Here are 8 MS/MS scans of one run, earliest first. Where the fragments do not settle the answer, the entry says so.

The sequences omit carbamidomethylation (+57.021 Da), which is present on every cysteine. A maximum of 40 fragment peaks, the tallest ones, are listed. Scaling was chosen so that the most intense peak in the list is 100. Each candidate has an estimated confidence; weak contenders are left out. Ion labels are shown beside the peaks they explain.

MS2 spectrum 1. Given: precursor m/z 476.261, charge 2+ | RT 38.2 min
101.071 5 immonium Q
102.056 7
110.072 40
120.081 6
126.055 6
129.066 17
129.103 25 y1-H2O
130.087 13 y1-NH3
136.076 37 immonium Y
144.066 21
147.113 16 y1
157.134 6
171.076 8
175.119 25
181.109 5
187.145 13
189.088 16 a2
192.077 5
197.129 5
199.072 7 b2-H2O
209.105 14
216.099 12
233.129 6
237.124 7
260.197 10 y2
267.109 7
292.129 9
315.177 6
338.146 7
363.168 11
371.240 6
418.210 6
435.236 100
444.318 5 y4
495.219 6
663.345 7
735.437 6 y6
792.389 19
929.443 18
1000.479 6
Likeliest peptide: DTYQAIIK
Confidence in the match: very strong
Formula: C43H70N10O14
Calculated monoisotopic mass: 950.5073 Da
Protein match: Uncharacterized protein (HMPREF9195_01049, A0AA87TF90)
Observed mass: 950.507 Da
Residues the ladder does not order: D1-T2, Y3-Q4, A5-I6
Likely also present: TNTIAHELDPYR (3+), giving y1 175.119, b2 216.099, y3 435.236, y5 663.345, y6 792.389, y7 929.443, y8 1000.479

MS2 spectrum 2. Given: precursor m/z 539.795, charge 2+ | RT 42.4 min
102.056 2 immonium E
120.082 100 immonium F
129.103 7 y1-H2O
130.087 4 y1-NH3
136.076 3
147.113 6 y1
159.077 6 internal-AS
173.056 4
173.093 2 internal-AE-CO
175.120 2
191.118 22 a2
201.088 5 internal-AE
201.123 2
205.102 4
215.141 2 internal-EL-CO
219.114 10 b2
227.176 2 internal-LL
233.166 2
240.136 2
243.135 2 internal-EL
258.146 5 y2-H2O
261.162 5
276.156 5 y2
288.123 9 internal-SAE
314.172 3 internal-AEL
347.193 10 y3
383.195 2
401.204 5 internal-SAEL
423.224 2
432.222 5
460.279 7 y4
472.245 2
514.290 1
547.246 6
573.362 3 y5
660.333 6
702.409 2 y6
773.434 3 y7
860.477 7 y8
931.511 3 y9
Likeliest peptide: FASAELLAEK
Confidence in the match: very strong
Formula: C49H79N11O16
Calculated monoisotopic mass: 1077.5706 Da
Protein match: YbaK/aminoacyl-tRNA synthetase-associated domain-containing protein (HMPREF9195_00580, A0AA87NSD4)
Observed mass: 1077.575 Da
Residues the ladder does not order: none

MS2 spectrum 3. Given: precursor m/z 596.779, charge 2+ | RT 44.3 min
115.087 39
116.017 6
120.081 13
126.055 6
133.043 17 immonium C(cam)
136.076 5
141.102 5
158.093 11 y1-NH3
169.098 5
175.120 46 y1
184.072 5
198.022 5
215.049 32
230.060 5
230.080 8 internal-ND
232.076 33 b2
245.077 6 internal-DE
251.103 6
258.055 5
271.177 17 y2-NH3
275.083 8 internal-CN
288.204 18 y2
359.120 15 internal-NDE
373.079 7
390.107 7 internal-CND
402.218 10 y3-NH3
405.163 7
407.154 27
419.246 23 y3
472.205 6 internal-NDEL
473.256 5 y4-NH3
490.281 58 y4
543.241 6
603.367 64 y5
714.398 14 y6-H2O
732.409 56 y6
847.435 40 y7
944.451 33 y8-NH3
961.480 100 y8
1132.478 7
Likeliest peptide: ACNDELAMLR
Confidence in the match: very strong
Formula: C47H81N15O17S2
Calculated monoisotopic mass: 1191.5376 Da
Protein match: Outer membrane protein (HMPREF9195_01346, A0AA87NLU8)
Observed mass: 1191.543 Da
Residues the ladder does not order: A1-C2

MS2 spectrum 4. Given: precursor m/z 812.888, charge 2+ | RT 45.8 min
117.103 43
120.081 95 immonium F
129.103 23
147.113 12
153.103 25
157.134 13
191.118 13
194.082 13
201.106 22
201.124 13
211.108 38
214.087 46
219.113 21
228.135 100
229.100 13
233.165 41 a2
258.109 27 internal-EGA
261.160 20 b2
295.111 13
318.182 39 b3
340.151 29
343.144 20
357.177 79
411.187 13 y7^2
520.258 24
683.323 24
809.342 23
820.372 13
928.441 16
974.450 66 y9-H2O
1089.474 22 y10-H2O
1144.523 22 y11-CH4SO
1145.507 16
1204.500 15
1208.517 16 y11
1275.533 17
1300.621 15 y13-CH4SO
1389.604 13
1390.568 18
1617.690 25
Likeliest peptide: FIGVTDGNLEEGAM[Oxidation]R
Confidence in the match: strong
Formula: C68H109N19O25S
Calculated monoisotopic mass: 1623.7563 Da
Observed mass: 1623.761 Da
Residues the ladder does not order: F1-I2, T5-N8, L9-R15
Likely also present: VQEVAFM[Oxidation]PMNADDGPHYGANMK (3+), giving y1 147.113, b2 228.135, b3 357.177, y5 520.258, y6 683.323, y7 820.372, y11 1204.500

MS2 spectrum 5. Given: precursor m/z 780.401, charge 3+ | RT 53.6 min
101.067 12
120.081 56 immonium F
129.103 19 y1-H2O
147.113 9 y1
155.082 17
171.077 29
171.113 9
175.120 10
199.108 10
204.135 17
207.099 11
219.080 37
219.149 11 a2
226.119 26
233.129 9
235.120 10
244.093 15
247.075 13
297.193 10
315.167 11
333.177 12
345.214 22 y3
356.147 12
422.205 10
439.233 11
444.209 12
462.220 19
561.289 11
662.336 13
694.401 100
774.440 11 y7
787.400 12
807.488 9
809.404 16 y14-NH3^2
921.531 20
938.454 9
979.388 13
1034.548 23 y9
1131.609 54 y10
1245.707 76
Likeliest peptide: VFSKQDNLFEPPYSTLQPTK
Confidence in the match: strong
Formula: C108H163N25O33
Calculated monoisotopic mass: 2338.1845 Da
Protein match: ArgE/DapE family peptidase (HMPREF9195_02074, A0AA87TE75)
Observed mass: 2338.181 Da
Residues the ladder does not order: V1-E10, P12-Y13, S14-Q17, P18-T19
Likely also present: TPEEFSCGAIPGAVNIPHTALR (3+), giving y1 175.120, b2 199.108, y6 694.401, y7 807.488, y8 921.531, b9 979.388, y12 1245.707

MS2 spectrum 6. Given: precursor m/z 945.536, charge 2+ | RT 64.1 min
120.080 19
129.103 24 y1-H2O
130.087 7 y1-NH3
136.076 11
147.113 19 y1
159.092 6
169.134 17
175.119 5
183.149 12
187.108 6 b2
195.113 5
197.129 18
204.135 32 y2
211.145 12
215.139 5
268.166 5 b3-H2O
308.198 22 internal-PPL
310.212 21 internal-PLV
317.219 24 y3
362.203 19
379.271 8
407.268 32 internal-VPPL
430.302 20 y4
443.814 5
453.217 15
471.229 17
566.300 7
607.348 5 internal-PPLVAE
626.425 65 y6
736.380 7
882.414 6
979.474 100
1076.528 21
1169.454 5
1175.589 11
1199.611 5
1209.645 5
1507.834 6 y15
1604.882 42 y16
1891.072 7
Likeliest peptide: VSVPPLVAEEGADPVLLGK
Confidence in the match: strong
Formula: C86H144N20O27
Calculated monoisotopic mass: 1889.0510 Da
Protein match: SPOR domain-containing protein (HMPREF9195_01960, A0AA87NPV5)
Observed mass: 1889.057 Da
Residues the ladder does not order: V1-S2, P5-D13, P14-V15

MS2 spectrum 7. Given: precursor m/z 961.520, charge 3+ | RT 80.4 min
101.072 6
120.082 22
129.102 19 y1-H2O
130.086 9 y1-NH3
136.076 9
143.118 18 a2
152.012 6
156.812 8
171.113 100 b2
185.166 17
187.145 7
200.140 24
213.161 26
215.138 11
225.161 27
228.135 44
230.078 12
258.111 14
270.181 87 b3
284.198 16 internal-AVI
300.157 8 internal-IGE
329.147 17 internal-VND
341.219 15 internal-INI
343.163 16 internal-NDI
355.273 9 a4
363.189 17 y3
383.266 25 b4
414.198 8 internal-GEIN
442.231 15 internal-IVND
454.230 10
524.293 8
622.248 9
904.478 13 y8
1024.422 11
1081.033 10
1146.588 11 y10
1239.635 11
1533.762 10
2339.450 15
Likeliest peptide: VAVIVNDIGEINIDASLIEKDANITDK
Confidence in the match: weak
Observed mass: 2881.538 Da

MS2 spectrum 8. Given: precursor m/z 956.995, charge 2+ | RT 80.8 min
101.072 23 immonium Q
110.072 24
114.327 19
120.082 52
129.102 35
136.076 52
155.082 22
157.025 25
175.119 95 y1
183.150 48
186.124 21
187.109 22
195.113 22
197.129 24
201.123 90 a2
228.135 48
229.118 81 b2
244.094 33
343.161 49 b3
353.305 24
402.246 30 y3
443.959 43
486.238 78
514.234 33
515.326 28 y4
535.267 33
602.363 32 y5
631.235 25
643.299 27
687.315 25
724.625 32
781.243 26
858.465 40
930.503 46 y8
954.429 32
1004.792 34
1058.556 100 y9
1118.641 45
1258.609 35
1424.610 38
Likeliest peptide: DLNLNDAVQQAESLINR
Confidence in the match: very strong
Formula: C79H133N25O30
Calculated monoisotopic mass: 1911.9650 Da
Protein match: Signal peptidase I (HMPREF9195_00107, A0AA87NSA9)
Observed mass: 1911.975 Da
Residues the ladder does not order: D1-L2, L4-V8, Q10-E12, I15-N16

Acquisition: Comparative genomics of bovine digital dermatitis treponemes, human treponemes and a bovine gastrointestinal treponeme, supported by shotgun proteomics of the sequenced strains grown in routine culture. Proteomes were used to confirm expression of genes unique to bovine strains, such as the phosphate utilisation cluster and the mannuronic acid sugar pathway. Recorded for this sample: material: cell pellet. Proteins were subjected to digestion with trypsin. The data come from Q Exactive.